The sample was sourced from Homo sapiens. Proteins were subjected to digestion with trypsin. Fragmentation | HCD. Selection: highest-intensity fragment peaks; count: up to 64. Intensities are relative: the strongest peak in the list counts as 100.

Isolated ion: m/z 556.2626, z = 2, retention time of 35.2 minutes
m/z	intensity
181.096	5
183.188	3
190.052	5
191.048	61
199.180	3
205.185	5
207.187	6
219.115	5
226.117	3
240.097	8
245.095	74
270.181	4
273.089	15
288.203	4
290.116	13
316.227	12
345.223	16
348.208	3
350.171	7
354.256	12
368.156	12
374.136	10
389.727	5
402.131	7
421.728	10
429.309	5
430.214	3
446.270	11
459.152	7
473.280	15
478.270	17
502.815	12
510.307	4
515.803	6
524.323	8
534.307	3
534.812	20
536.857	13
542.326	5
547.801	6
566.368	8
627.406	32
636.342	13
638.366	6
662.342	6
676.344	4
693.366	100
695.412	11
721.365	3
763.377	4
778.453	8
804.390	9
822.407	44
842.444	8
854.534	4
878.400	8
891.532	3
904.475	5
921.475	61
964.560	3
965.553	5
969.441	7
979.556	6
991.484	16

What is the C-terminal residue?
R, arginine.

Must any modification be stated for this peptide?
Yes, list carbamylation on the N-terminus and oxidation on M1.

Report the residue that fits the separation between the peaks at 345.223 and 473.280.
The residue matching the gap of 128.057 is glutamine (Q), residue mass 128.059.

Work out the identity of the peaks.
288.203 y2 +LR; 345.223 y3 +G; 473.280 y4 +Q; 636.342 y5 +Y; 693.366 y6 +G; 822.407 y7 +E; 921.475 y8 +V; 191.048 b1 +(carb)-M(ox); 290.116 b2 +V; 676.344 y6-NH3; 804.390 y7-H2O; 226.117 b2-CH4SO

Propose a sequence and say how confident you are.
(carb)-M(ox)VEGYQGLR (confidence 99%)

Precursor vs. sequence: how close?
Theoretical m/z 556.2637; mass error -1.9 ppm.

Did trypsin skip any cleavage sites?
No missed cleavages.

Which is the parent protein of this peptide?
Plectin (PLEC, Q15149), residues 308 to 316.